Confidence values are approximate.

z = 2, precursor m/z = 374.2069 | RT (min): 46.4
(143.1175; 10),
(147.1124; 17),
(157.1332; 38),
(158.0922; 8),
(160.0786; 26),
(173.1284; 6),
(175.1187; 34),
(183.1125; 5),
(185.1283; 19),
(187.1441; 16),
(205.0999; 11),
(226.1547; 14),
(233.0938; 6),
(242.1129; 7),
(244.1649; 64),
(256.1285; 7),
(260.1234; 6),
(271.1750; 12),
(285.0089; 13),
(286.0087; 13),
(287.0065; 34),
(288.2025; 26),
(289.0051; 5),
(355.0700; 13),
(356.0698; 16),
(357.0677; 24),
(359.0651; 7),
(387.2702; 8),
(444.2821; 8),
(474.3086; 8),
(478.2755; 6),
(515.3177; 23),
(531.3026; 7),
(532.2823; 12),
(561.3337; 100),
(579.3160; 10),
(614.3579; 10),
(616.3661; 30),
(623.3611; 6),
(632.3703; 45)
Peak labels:
ion	m/z
y2	244.1649
y6	616.3661
y5	515.3177
y1	147.1124
y2-H2O	226.1547
a2	205.0999
y4	444.2821
TAS-H2O internal	242.1129
TAS internal	260.1234
b2	233.0938
Assignment: MTASLPK
Confidence in the match: very high, 98%
Next best: none close
Mods: none
Molecular formula: C32H58N8O10S
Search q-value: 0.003
Protein match: Neuroendocrine convertase 1 (Pcsk1, P28840)
Organism: Rattus norvegicus

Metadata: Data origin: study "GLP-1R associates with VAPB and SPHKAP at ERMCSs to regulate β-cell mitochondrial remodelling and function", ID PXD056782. Species sampled: Rattus norvegicus. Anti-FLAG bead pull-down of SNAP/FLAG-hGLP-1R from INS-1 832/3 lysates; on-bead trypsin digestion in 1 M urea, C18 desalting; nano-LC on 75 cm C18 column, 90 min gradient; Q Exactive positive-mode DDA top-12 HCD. Sample conditions: material: beta cell line (insulinoma cells); extract: anti-FLAG co-immunoprecipitate, on-bead tryptic digest. Enzyme used for proteolysis: trypsin. Instrument = Q Exactive; fragmentation = HCD.